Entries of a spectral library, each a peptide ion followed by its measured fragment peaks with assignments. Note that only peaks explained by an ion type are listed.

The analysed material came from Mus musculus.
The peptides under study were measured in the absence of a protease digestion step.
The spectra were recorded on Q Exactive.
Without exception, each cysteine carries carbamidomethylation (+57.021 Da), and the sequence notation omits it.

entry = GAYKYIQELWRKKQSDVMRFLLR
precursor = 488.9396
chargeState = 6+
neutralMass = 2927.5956
Peak m/z	abundance	label
101.071	250	a2
120.081	44	imm. F
129.066	106	b2
136.075	404	imm. Y
175.119	39	y1
292.164	73	int(YK)
583.282	30	b5
659.383	31	y15+++
745.082	60	y17+++
934.566	195	y7
1136.621	70	y9
1246.672	66	y10-H2O
1255.193	68	y19++
1264.681	96	y10
1310.736	61	y20-NH3++
1392.768	64	y11
1863.052	276	y14
1976.134	191	y15
2087.148	121	y16-H2O
2105.167	442	y16
2215.209	33	y17-H2O
2216.215	992	y17-NH3
2233.231	999	y17
2346.321	334	y18
2492.342	62	y19-NH3
2509.382	964	y19
2619.447	178	y20-H2O
2637.494	314	y20
2800.533	818	y21
P(correct): 0.99

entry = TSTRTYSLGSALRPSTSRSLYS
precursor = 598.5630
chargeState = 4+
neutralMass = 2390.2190
Peak m/z	abundance	label
106.050	18	y1
136.076	108	imm. Y
161.092	32	a2
173.128	28	int(SL-CO)
185.092	20	int(PS)
189.087	24	b2
201.123	16	int(SL)
547.284	14	b5
682.353	56	a6
710.351	26	b6
779.366	88	b7-H2O
797.378	106	b7
797.932	67	y15++
832.440	12	y16-H2O++
882.469	51	a8
910.460	23	b8
997.499	34	y9
1153.599	14	y10
1266.680	93	y11
1337.717	158	y12
1376.717	37	b13-H2O
1424.747	248	y13
1463.760	119	y14-H2O
1481.768	999	y14
1576.839	44	y15-H2O
1681.887	132	y16
2185.140	74	y20-H2O
2203.146	370	y20
2272.183	75	y21-H2O
2290.168	292	y21
P(correct): 0.99